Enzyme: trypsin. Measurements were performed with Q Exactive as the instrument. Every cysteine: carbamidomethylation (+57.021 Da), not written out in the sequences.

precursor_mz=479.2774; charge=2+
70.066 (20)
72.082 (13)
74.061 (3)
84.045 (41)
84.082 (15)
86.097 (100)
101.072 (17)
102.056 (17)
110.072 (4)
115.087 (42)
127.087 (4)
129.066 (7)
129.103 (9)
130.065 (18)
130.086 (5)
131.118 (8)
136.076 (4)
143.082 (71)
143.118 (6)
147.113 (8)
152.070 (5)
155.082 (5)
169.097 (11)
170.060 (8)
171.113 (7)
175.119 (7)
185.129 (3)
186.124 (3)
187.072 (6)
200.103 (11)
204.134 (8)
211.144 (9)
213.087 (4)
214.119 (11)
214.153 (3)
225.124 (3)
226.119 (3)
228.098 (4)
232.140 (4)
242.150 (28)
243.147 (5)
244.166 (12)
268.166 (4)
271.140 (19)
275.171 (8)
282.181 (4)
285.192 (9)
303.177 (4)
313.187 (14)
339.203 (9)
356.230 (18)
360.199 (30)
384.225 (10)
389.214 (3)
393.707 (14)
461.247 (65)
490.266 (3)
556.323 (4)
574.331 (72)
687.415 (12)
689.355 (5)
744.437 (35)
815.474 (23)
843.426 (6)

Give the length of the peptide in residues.
A total of 11 residues.

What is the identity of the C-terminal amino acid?
Residue: arginine (R).

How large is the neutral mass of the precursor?
(m/z − 1.00728) × 2 = 956.540 Da.

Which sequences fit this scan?
AAAGLLTGAGR
Conf.: confident, 99%

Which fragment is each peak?
- immonium L/I, 86.097
- y6, 574.331
- b2, 143.082
- y5, 461.247
- a2, 115.087
- y8, 744.437
- y4, 360.199
- internal AGL, 242.150
- y9, 815.474
- b4, 271.140
- a5, 356.230
- internal AG-CO, 101.072
- internal AAGL, 313.187
- y7, 687.415
- b3, 214.119
- internal AAG, 200.103
- b5, 384.225
- internal AG, 129.066
- y1, 175.119
- internal GL, 171.113
- internal GL-CO, 143.118
- a4, 243.147
- y3, 303.177
- y6-H2O, 556.323
- y2, 232.140
- immonium T, 74.061
- a3, 186.124

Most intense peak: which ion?
m/z 86.097 is immonium L/I: the immonium ion of leucine or isoleucine.

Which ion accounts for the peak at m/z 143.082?
The ion b2 gives the peak at m/z 143.082; it corresponds to the first 2 residues (AA), charge 1+.

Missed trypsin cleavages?
The peptide contains none.